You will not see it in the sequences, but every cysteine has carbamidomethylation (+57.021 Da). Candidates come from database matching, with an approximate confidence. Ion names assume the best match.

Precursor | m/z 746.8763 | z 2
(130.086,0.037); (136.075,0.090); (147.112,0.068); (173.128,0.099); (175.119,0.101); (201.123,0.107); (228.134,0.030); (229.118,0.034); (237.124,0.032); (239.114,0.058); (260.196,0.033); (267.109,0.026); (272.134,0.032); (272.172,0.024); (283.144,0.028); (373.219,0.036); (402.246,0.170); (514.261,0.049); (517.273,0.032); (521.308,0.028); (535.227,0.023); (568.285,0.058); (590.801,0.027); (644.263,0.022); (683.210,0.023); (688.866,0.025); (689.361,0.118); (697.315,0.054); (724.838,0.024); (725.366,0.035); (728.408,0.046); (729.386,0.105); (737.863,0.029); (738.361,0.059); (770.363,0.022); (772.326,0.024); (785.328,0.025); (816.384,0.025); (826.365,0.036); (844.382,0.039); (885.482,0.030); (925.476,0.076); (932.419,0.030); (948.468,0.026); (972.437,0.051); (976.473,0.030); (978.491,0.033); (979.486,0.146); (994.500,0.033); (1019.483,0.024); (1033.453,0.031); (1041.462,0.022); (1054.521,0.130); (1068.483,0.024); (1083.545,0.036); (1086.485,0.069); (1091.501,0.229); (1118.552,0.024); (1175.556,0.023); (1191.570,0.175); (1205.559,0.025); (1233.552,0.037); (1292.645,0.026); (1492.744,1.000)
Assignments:
m/z 130.086: y1-NH3
m/z 147.112: y1
m/z 173.128: a2
m/z 201.123: b2
m/z 260.196: y2
m/z 521.308: y4
m/z 535.227: b9-NH3++
m/z 697.315: b6
m/z 737.863: parent-H2O++
m/z 738.361: parent-NH3++
m/z 816.384: a7
m/z 826.365: b7-H2O
m/z 844.382: b7
m/z 925.476: y7
m/z 972.437: b8
m/z 1054.521: y8
m/z 1068.483: b9-H2O
m/z 1086.485: b9
m/z 1191.570: y9
m/z 1205.559: a10
m/z 1233.552: b10
m/z 1492.744: parent
Peptide call: TVTHEEFQNFIK (99%)
Modifications: none
Molecular formula: C68H101N17O21
Monoisotopic mass: 1491.7358 Da
Precursor error: +1.5 ppm
Matched intensity: 52%
Protein match: Uncharacterized protein (g.40565, A0A1B6EX97)
Measured neutral mass: 1491.738 Da
Residues the ladder does not order: T1-V2

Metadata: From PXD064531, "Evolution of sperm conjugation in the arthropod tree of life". The study traces how sperm conjugation evolved across arthropods and uses comparative proteomics of spermatostyles (sperm conjugate structures) from true bugs to test for molecular convergence with beetles. Spermatostyles pooled from several males were prepared in two replicate samples per species, each split into four gel slices. Recorded for this sample: organism: Cuerna striata; material: spermatostyles (pooled from several males); extract: SDS-PAGE gel slice, in-gel tryptic digest; fraction: gel slice 2. Protease for the digest: trypsin. Instrument = Orbitrap Fusion Lumos.